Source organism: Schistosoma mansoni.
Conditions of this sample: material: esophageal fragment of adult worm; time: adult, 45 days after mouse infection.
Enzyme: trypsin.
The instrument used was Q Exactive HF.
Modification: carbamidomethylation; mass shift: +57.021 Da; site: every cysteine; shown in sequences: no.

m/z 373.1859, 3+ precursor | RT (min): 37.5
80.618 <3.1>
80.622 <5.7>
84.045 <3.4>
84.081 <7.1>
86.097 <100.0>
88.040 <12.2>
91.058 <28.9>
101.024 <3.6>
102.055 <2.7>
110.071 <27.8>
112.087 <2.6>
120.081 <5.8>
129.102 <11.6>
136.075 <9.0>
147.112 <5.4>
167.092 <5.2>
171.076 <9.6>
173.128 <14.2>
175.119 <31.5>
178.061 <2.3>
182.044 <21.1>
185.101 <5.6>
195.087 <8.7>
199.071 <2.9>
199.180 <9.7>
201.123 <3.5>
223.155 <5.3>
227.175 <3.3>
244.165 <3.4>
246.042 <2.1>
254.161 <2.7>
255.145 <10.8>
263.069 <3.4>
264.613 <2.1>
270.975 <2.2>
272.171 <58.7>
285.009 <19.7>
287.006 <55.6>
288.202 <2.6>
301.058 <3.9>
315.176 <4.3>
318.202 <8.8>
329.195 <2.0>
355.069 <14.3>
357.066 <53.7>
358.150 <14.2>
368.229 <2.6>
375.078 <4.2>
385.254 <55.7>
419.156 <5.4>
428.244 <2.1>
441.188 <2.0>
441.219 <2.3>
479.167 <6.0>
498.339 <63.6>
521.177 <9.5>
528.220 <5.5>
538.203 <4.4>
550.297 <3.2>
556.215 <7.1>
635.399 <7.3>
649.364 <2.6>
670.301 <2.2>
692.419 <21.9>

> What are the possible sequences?
DM[Oxidation]YGHILPR
Certainty: 99%

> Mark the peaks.
175.119: y1
272.171: y2
385.254: y3
498.339: y4
635.399: y5
318.202: y5^2
692.419: y6
428.244: y7^2
263.069: b2
254.161: y2-H2O
255.145: y2-NH3
368.229: y3-NH3
199.071: b2-CH4SO
419.156: b4-CH4SO
556.215: b5-CH4SO
358.150: b6-H2O^2
88.040: a1
167.092: internal GH-CO
195.087: internal GH
199.180: internal IL-CO
227.175: internal IL
86.097: imm(L/I)
110.071: imm(H)
112.087: imm(R-NH3)
136.075: imm(Y)